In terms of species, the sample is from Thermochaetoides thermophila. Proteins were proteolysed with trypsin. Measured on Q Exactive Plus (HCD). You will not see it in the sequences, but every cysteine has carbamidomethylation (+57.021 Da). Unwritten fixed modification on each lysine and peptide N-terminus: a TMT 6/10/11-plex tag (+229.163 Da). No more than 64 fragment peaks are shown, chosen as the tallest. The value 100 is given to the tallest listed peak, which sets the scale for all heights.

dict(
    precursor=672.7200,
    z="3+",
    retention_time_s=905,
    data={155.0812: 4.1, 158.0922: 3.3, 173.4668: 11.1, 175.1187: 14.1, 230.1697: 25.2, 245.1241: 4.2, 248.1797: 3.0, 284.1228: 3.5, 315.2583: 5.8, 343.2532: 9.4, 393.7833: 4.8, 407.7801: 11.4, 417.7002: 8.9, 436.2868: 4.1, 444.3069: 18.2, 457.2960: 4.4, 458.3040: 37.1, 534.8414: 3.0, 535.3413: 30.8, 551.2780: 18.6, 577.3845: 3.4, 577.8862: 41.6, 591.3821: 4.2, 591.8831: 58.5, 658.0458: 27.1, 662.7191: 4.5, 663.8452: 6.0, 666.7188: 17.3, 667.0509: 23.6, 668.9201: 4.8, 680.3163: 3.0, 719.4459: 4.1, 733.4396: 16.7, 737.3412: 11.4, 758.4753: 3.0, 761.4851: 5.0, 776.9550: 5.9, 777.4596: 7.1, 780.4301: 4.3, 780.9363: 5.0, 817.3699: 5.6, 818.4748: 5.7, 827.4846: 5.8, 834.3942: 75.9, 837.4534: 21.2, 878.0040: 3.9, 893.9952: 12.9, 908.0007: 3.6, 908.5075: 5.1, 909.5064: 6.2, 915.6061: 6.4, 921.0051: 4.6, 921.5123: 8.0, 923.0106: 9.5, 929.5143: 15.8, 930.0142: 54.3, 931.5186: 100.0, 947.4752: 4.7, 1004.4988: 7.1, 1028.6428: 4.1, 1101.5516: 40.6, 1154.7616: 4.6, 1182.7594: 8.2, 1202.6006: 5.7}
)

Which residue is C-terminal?
R, arginine.

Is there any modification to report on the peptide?
No, none to report.

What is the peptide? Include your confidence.
INKTPGLPGESTTSR
Certainty: 0.99
Alternatives: none in contention

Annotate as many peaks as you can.
155.0812 (int PG), 158.0922 (y1-17), 175.1187 (y1), 230.1697 (cleaved tag), 245.1241 (y2-17), 284.1228 (int PGE), 315.2583 (a1), 343.2532 (b1), 407.7801 (b3(2+)), 417.7002 (y8(2+)), 457.2960 (b2), 458.3040 (b4(2+)), 535.3413 (b6(2+)), 551.2780 (y5), 591.8831 (b7(2+)), 666.7188 (precursor-18(3+)), 667.0509 (precursor-17(3+)), 668.9201 (b9(2+)), 680.3163 (y6), 733.4396 (b10(2+)), 737.3412 (y7), 776.9550 (b11(2+)), 777.4596 (b11(2+) M+1), 780.4301 (y13(2+)), 780.9363 (y13(2+) M+1), 817.3699 (y8-17), 818.4748 (b12-18(2+)), 827.4846 (b12(2+)), 834.3942 (y8), 837.4534 (y14(2+)), 878.0040 (b13(2+)), 915.6061 (b4), 921.5123 (b14(2+)), 947.4752 (y9), 1004.4988 (y10), 1101.5516 (y11), 1154.7616 (a7), 1182.7594 (b7), 1202.6006 (y12)

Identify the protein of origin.
Putative mitochondrial phosphate carrier protein (CTHT_0005820, G0RY88, Chaetomium thermophilum), residues 239 to 253.

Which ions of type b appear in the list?
b1, b2, b3, b4, b6, b7, b9, b10, b11, b12, b13 and b14.

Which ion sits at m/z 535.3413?
mz=535.3413; ion=b6(2+); description=the first 6 residues (INKTPG), charge 2+

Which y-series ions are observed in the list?
y1, y5, y6, y7, y8, y9, y10, y11, y12, y13 and y14.